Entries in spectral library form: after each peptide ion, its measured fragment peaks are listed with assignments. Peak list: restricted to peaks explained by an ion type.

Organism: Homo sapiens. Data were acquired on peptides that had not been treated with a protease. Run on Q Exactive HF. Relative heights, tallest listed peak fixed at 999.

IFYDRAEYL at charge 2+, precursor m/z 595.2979
86.097 : 999 "immonium L/I"; 102.055 : 15 "immonium E"; 120.081 : 431 "immonium F"; 132.102 : 95 "y1"; 136.076 : 354 "immonium Y";
233.165 : 368 "a2"; 261.159 : 73 "b2"; 295.164 : 39 "y2"; 435.199 : 20 "int. YDR"; 651.344 : 58 "y5";
695.353 : 14 "b5"; 867.436 : 64 "a7"; 895.431 : 102 "b7"; 929.435 : 404 "y7"; 1030.504 : 29 "a8";
1058.492 : 19 "b8"; 1076.504 : 160 "y8"
Certainty: 0.99

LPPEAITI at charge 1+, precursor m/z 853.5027
70.066 : 999 "immonium P"; 74.061 : 18 "immonium T"; 84.045 : 39 "immonium E-H2O"; 86.097 : 215 "immonium L/I"; 102.055 : 19 "immonium E";
183.149 : 352 "a2"; 195.113 : 70 "int. PP"; 199.107 : 22 "int. PE-CO"; 201.087 : 27 "int. EA"; 211.144 : 270 "b2";
215.140 : 14 "y2-H2O"; 227.103 : 80 "int. PE"; 233.150 : 26 "y2"; 298.139 : 249 "int. PEA"; 308.197 : 24 "b3";
324.155 : 148 "int. PPE"; 395.192 : 324 "int. PPEA"; 409.246 : 21 "a4"; 411.225 : 94 "int. PEAI"; 437.240 : 59 "b4";
480.281 : 203 "a5"; 508.276 : 476 "b5"; 512.271 : 20 "int. PEAIT"; 593.366 : 116 "a6"; 609.323 : 47 "int. PPEAIT";
621.360 : 112 "b6"; 643.361 : 41 "y6"; 704.394 : 33 "b7-H2O"; 722.403 : 34 "b7"; 740.418 : 229 "y7"
Certainty: 0.99

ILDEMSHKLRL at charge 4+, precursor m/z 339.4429
102.055 : 267 "immonium E"; 104.053 : 836 "immonium M"; 110.071 : 988 "immonium H"; 197.102 : 203 "int. SH-CO"; 199.179 : 614 "a2";
201.123 : 209 "int. LD-CO"; 217.081 : 605 "int. DE-CO"; 225.097 : 562 "int. SH"; 227.175 : 990 "b2"; 229.118 : 348 "int. LD";
245.076 : 836 "int. DE"; 266.161 : 182 "int. HK"; 288.201 : 426 "y2"; 333.723 : 999 "y5^2"; 377.242 : 563 "y6^2";
401.286 : 738 "y3"; 442.758 : 490 "y7^2"; 498.274 : 486 "y8-H2O^2"; 507.279 : 166 "y8^2"; 512.353 : 141 "y4-NH3";
529.380 : 948 "y4"; 564.797 : 571 "y9^2"; 666.439 : 331 "y5"; 753.471 : 631 "y6"; 884.503 : 172 "y7"
Certainty: 0.99

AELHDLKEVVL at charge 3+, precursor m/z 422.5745
102.055 : 288 "immonium E"; 110.071 : 428 "immonium H"; 132.102 : 999 "y1"; 173.092 : 429 "a2"; 201.087 : 292 "b2";
231.170 : 71 "y2"; 366.175 : 92 "int. LHD"; 451.228 : 82 "b4"; 459.744 : 87 "b8-H2O^2"; 468.744 : 241 "b8^2";
518.275 : 79 "b9^2"; 566.254 : 184 "b5"; 679.338 : 123 "b6"; 807.436 : 85 "b7"; 918.454 : 91 "b8-H2O"
Certainty: 0.99

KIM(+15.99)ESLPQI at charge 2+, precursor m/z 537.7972
84.045 : 97 "immonium E-H2O"; 84.081 : 427 "immonium K-NH3"; 86.097 : 999 "immonium L/I"; 101.071 : 80 "immonium Q"; 104.053 : 77 "immonium M";
132.101 : 280 "y1"; 242.149 : 102 "y2-H2O"; 243.132 : 86 "y2-NH3"; 260.160 : 43 "y2"; 340.185 : 292 "y3-NH3";
346.103 : 41 "int. M(+15.99)ES-H2O"; 357.211 : 235 "y3"; 364.116 : 51 "int. M(+15.99)ES"; 477.201 : 75 "int. IM(+15.99)ES"; 587.284 : 38 "b5-H2O";
605.295 : 77 "b5"; 654.379 : 145 "b6-CH4SO"; 690.382 : 171 "a6"; 700.366 : 153 "b6-H2O"; 718.377 : 451 "b6"
Certainty: 0.99